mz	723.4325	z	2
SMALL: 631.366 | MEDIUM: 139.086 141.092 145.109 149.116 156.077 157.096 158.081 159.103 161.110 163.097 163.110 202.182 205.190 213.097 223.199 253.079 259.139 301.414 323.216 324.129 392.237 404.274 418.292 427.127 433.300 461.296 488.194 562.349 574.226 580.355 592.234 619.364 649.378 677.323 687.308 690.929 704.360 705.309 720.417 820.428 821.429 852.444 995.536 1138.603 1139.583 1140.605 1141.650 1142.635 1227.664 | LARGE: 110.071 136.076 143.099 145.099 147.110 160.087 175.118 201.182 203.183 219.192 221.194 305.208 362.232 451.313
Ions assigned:
ion	m/z
y_1	451.313
b_1	362.232
b_2	461.296
b_3	562.349
b_4	649.378
b_5	720.417
b_7	995.536
b_4-H2O	631.366
a_2	433.300
whole tag	305.208
Putative peptide: [+304.2054]-GVTSAFQK[+304.2054]
Match probability: 75%
Could also be: none of these (confidence 25%)
Neutral mass: 1444.850 Da

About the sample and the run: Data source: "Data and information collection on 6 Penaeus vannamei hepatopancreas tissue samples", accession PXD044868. Organism: Penaeus vannamei. Conditions of this sample: material: hepatopancreas; treatment: white spot syndrome virus infection; time: 12 h post infection. Enzymatic digestion was performed using trypsin. What were the spectra measured on? Q Exactive HF.